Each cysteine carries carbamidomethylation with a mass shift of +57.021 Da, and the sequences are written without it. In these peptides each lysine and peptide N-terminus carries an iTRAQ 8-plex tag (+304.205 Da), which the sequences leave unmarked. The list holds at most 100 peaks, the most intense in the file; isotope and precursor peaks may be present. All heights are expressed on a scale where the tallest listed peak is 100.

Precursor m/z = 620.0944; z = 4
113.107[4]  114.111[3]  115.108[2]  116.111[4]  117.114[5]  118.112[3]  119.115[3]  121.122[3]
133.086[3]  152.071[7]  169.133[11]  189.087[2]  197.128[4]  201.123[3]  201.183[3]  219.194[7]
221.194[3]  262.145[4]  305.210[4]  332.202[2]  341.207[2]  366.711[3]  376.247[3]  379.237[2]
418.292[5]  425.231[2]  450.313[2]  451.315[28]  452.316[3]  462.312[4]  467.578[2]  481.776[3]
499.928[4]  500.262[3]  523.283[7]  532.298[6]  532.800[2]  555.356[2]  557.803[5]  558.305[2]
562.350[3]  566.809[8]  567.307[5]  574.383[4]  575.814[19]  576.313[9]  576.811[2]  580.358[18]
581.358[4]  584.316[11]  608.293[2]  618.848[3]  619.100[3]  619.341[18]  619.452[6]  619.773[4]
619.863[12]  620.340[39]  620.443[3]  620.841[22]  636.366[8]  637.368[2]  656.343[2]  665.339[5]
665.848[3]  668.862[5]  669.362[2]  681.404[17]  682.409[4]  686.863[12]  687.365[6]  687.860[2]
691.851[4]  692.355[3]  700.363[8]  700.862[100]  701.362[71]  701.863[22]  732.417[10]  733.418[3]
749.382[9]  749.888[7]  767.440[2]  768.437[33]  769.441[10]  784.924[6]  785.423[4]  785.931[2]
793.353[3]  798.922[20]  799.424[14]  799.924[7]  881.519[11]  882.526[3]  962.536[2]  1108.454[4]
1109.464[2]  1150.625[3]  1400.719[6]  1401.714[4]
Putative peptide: not identified
Precursor neutral mass: 2476.348 Da

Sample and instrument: The material is from Phaeodactylum tricornutum. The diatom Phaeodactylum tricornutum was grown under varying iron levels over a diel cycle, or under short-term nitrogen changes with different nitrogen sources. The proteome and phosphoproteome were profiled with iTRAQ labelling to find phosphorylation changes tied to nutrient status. Conditions of this sample: material: cells. Proteolysis was carried out with trypsin. MS/MS acquired on LTQ Orbitrap Velos.